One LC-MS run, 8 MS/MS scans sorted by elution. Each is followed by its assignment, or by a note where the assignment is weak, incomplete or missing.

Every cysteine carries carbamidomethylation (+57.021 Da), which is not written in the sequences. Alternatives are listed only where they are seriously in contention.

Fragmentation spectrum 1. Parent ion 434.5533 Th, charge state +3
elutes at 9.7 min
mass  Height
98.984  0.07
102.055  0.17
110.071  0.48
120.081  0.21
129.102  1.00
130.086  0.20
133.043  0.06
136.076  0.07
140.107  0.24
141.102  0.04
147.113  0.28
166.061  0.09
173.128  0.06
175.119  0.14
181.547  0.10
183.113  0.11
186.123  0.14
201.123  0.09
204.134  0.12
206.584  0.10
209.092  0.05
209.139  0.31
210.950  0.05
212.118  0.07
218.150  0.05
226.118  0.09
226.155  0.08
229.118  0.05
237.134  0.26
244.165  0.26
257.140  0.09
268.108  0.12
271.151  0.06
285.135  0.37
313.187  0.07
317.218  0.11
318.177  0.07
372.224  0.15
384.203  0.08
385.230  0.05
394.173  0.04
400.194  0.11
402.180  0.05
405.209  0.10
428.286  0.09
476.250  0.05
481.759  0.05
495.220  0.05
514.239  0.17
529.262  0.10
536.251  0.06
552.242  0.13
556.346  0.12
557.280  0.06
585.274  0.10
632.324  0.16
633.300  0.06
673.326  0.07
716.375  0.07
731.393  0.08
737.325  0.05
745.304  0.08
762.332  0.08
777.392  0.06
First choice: RNENACK(+56.03)GAPK picked at isotope +1, 0.90
Fragment ions:
102.055: immonium E
129.102: y1-H2O
130.086: y1-NH3
133.043: immonium C(cam)
147.113: y1
226.155: y2-H2O
244.165: y2
271.151: b2
372.224: y4
400.194: b3
514.239: b4
556.346: y5
557.280: a5
585.274: b5
716.375: y6
745.304: b6

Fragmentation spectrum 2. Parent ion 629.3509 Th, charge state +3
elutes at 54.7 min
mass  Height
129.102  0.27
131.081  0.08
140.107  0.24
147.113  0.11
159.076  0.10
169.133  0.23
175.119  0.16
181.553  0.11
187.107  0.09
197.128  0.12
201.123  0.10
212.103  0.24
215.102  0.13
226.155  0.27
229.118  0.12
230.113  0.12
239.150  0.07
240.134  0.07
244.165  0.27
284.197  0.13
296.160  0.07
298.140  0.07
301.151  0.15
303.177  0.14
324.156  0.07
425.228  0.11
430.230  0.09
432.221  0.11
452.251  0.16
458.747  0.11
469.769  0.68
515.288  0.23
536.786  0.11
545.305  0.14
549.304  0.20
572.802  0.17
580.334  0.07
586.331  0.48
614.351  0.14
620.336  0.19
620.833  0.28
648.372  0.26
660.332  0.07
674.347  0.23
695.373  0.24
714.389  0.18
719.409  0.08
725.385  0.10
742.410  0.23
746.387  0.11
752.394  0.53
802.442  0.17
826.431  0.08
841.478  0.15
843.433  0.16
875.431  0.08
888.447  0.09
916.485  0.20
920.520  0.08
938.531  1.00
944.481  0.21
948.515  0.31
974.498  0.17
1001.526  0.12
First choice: ASAAPKPEPVPVQK(+56.03)GEPK, 0.90
Fragment ions:
129.102: y1-H2O
131.081: a2
147.113: y1
159.076: b2
169.133: int(PV-CO)
187.107: y3++
197.128: int(PV)
212.103: b3-H2O
226.155: y2-H2O
230.113: b3
240.134: int(AAP)
244.165: y2
301.151: b4
303.177: b7-H2O++
324.156: int(PEP)
425.228: b9++
430.230: y4
452.251: int(PKPE)
469.769: y8++
549.304: int(PKPEP)
614.351: y5
648.372: int(PKPEPV)
695.373: int(PVQK(+56.03)GE)
725.385: y6-NH3
742.410: y6
752.394: b8
841.478: y7
920.520: y8-H2O
938.531: y8
948.515: b10

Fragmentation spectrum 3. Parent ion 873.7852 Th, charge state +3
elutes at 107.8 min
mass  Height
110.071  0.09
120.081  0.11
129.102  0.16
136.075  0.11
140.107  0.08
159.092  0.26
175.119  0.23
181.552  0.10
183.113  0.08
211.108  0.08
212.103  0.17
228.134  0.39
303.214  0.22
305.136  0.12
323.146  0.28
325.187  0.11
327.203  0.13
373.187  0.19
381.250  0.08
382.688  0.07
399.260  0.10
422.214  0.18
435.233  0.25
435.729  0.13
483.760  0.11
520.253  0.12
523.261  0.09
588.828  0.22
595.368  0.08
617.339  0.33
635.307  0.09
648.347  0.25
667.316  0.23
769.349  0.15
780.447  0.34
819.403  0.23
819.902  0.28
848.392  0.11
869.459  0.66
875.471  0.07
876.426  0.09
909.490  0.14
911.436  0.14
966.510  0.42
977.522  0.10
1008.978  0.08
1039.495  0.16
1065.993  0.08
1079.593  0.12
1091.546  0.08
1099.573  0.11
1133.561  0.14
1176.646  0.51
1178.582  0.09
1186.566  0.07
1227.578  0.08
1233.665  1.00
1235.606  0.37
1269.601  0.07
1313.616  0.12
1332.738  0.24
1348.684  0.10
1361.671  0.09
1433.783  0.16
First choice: GQHVTGSPFQFTVGPLGEGGAHK(+56.03)VR, 0.90
Fragment ions:
110.071: immonium H
120.081: immonium F
175.119: y1
305.136: b3-H2O
323.146: b3
325.187: int(GPLG)
373.187: int(PFQ)
382.688: b8++
422.214: b4
483.760: y9++
520.253: b10++
523.261: b5
588.828: y11++
595.368: y4
617.339: y12++
635.307: b12-H2O++
667.316: b7
780.447: y7
909.490: y8
911.436: b9
966.510: y9
1039.495: b10
1079.593: y10
1099.573: y21++
1176.646: y11
1186.566: b11
1233.665: y12
1269.601: b12-H2O
1332.738: y13
1433.783: y14

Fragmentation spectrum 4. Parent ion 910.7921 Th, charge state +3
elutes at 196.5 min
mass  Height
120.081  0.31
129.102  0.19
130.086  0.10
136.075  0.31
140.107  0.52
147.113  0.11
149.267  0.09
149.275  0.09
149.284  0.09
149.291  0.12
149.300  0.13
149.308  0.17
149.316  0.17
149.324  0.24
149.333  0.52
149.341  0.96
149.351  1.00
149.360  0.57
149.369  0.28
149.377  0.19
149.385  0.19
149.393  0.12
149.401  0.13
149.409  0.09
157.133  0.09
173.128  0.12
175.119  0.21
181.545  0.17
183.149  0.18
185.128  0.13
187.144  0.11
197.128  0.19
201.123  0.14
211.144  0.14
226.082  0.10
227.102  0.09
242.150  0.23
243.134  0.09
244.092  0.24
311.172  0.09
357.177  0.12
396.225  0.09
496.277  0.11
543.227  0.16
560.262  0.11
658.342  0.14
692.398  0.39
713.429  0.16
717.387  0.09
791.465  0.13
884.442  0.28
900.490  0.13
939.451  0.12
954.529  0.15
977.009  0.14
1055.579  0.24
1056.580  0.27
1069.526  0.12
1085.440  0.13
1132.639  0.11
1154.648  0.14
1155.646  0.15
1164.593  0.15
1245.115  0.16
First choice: NEDEDSPNK(+56.03)LYTLVTYVPVTTFK picked at isotope +1, 0.40
Fragment ions:
120.081: immonium F
129.102: y1-H2O
130.086: y1-NH3
136.075: immonium Y
147.113: y1
226.082: b2-H2O
244.092: b2
396.225: int(PNK(+56.03))
496.277: y4
543.227: b9++
692.398: y6
791.465: y7
954.529: y8
1055.579: y9
1056.580: y9 13C
1085.440: b9
1154.648: y10
1155.646: y10 13C

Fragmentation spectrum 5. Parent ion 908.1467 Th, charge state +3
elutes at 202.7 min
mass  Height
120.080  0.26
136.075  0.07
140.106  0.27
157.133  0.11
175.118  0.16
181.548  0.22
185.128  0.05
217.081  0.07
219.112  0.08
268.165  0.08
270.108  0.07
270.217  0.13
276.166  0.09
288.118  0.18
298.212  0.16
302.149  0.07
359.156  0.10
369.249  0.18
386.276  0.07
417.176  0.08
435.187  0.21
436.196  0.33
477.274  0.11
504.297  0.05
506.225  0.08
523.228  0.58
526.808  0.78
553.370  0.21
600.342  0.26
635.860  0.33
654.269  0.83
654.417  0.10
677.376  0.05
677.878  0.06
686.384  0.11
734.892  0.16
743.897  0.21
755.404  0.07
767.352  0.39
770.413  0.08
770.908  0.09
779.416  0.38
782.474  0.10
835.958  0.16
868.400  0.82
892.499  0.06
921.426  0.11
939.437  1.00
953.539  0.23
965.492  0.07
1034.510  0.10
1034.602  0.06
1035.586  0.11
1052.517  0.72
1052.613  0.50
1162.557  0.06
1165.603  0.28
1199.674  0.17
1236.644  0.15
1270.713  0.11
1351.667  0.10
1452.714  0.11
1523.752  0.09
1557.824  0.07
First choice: (+56.03)-KLAK(+56.03)TQGNVFATDAILATLMSCTR, 0.90
Fragment ions:
120.080: immonium F
157.133: a1
175.118: y1
185.128: b1
217.081: int(TD)
219.112: int(FA)
270.108: int(ATD-H2O)
270.217: a2
276.166: y2
288.118: int(ATD)
298.212: b2
359.156: int(ATDA)
369.249: b3
435.187: int(FATD)
436.196: y3
477.274: b8++
523.228: y4
526.808: b9++
553.370: b4
600.342: b10++
635.860: b11++
654.269: y5
654.417: b5
677.376: b12-H2O++
677.878: b12-H2O++ 13C
686.384: b12++
734.892: b13-H2O++
743.897: b13++
767.352: y6
770.413: b14-H2O++
770.908: b14-NH3++
779.416: b14++
782.474: b6
835.958: b15++
868.400: y7
892.499: b16++
921.426: y8-H2O
939.437: y8
953.539: b8
1034.510: y9-H2O
1034.602: b9-H2O
1035.586: b9-NH3
1052.517: y9
1052.613: b9
1165.603: y10
1199.674: b10
1236.644: y11
1270.713: b11
1351.667: y12
1452.714: y13
1523.752: y14
1557.824: b14

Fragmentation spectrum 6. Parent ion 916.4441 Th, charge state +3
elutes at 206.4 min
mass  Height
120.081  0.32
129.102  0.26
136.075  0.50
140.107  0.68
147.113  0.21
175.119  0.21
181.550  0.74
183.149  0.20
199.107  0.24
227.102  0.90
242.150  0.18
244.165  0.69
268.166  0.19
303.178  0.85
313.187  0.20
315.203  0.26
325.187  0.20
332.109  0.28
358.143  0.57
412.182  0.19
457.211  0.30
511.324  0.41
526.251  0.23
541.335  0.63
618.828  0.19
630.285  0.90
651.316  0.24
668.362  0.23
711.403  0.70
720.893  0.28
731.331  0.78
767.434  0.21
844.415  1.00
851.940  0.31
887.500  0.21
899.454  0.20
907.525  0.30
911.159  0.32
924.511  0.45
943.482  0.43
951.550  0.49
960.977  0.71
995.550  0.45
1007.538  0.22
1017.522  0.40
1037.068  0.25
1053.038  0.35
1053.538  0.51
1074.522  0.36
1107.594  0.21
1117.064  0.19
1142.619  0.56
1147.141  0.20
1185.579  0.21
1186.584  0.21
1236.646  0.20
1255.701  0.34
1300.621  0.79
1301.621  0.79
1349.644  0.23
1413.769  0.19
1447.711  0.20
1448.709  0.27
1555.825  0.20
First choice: AGMFVSK(+56.03)FFGGYVPEMVLTPDDQR, 0.35
Fragment ions:
120.081: immonium F
136.075: immonium Y
175.119: y1
303.178: y2
358.143: int(PEM)
457.211: int(VPEM)
630.285: y5
731.331: y6
844.415: y7
943.482: y8
1074.522: y9
1185.579: b11
1186.584: b11 13C
1300.621: y11
1301.621: y22-NH3++
1447.711: b13
1448.709: b13 13C

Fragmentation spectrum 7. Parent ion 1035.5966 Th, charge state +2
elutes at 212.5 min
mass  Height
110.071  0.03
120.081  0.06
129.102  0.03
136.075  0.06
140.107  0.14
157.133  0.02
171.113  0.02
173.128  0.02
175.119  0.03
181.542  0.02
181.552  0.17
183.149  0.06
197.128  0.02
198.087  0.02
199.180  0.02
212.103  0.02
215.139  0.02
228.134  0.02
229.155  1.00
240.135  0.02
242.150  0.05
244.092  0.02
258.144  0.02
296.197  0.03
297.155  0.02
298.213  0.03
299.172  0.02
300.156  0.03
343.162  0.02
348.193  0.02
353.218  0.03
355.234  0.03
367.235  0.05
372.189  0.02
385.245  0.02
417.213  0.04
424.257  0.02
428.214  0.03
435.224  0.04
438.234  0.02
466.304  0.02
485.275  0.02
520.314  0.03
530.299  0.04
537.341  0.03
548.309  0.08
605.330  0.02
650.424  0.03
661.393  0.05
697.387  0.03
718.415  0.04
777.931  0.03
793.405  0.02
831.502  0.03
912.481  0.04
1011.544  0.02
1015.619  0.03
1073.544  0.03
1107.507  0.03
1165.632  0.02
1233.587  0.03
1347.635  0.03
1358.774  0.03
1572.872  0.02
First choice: IAYSLLGLK(+56.03)DQVNTVGIPI, 0.90
Fragment ions:
136.075: immonium Y
157.133: a2
171.113: int(LG)
228.134: int(QV)
229.155: y2
240.135: int(TVG-H2O)
244.092: int(DQ)
258.144: int(TVG)
298.213: int(LK(+56.03))
300.156: int(K(+56.03)D)
343.162: int(DQV)
348.193: b3
355.234: int(GLK(+56.03))
367.235: int(VGIP)
372.189: int(NTVG)
417.213: b4-H2O
428.214: int(K(+56.03)DQ)
435.224: b4
520.314: a5
530.299: b5-H2O
548.309: b5
661.393: b6
718.415: b7
777.931: b14-H2O++
831.502: b8
1015.619: b9
1572.872: b14

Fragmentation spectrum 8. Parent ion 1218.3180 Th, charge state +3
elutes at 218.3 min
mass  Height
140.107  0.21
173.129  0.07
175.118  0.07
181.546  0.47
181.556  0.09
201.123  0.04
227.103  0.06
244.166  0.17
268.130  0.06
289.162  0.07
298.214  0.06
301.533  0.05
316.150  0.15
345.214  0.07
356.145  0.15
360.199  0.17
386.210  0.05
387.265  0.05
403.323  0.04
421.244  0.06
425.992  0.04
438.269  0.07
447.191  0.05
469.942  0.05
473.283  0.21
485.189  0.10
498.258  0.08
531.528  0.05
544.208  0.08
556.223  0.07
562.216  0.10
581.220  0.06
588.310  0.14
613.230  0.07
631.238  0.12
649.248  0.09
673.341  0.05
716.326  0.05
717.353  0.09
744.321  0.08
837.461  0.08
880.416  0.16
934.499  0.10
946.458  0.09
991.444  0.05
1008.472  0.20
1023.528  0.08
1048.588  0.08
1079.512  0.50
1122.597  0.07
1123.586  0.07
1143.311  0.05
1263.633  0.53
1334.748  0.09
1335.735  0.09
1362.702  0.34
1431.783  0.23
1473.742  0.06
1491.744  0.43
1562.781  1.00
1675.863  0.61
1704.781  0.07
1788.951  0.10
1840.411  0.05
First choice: NPILWNVADVVIK(+56.03)FPEEEAPSTVLSQNLFTPK picked at isotope +1, 0.35; else NPILWNVADVVIKFPEEEAPSTVLSQNLFTPK(+56.03) picked at isotope +1, 0.05
Positional isomers that this scan does not fully resolve.
Fragment ions under the best match:
244.166: y2
345.214: y3
421.244: b4-NH3
438.269: b4
837.461: b7
934.499: y8
1023.528: b9
1122.597: b10
1334.748: b12
1431.783: y13

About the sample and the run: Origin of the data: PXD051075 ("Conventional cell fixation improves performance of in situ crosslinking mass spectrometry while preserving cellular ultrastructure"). Species listed for the study: Escherichia coli and Homo sapiens. Recorded for this sample: strain: A549; material: cells; treatment: 4% formaldehyde fixation; dose: 1 mM labeling reagent; time: 30 min labeling; medium: Ham's F-12K with 10% FBS. Enzymatic digestion was performed using trypsin. Instrument: Orbitrap Eclipse (fragmentation by HCD).